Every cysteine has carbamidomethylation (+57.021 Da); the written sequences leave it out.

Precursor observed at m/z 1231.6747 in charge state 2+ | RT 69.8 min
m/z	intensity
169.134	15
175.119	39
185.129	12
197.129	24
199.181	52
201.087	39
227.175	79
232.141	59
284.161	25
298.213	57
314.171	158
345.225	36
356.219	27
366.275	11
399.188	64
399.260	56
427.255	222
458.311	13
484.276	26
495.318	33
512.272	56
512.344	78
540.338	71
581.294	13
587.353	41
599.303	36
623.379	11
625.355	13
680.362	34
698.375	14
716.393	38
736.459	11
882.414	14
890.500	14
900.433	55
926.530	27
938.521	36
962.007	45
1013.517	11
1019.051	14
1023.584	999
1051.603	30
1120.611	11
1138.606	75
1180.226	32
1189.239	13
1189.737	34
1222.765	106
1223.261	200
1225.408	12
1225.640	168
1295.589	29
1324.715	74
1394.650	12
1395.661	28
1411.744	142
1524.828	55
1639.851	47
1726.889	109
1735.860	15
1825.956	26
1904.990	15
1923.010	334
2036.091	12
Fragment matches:
| m/z | ion |
|---|---|
| 169.134 | internal PV-CO |
| 175.119 | y1 |
| 185.129 | internal LA |
| 197.129 | internal PV |
| 199.181 | a2 |
| 201.087 | internal AE |
| 227.175 | b2 |
| 232.141 | y2 |
| 284.161 | internal PVS |
| 298.213 | b3 |
| 314.171 | internal LAE |
| 345.225 | y3 |
| 356.219 | internal EII |
| 399.188 | internal PVSD |
| 399.260 | a4 |
| 427.255 | b4 |
| 458.311 | y4 |
| 512.272 | internal PVSDL |
| 512.344 | a5 |
| 540.338 | b5 |
| 587.353 | y5 |
| 599.303 | internal PVSDLS |
| 716.393 | y6 |
| 736.459 | b7 |
| 926.530 | y8 |
| 938.521 | b9 |
| 962.007 | y18²⁺ |
| 1023.584 | y9 |
| 1051.603 | b10 |
| 1138.606 | y10 |
| 1225.640 | y11 |
| 1411.744 | y13 |
| 1524.828 | y14 |
| 1639.851 | y15 |
| 1726.889 | y16 |
| 1825.956 | y17 |
| 1904.990 | y18-H2O |
| 1923.010 | y18 |
| 2036.091 | y19 |
Sequence: LLAELPVSDLSVSDPPIEEIIGR, probability 0.99
Precursor mass error: +1.3 ppm
Intensity explained: 81%
Cleavages seen: 19 of 22
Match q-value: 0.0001

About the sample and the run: Source organism: Synechocystis sp. PCC 6803 substr. GT-I. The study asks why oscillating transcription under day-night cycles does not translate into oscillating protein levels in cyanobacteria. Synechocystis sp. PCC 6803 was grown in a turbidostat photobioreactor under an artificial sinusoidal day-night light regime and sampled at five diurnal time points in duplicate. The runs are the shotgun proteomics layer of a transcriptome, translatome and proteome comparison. Sample details: strain: PCC 6803 substrain GT-I; material: cells; medium: BG-11; setting: turbidostat photobioreactor, artificial day-night light regime, 7% CO2. Enzymatic digestion was performed using trypsin. How were the spectra acquired? On Q Exactive HF, using HCD.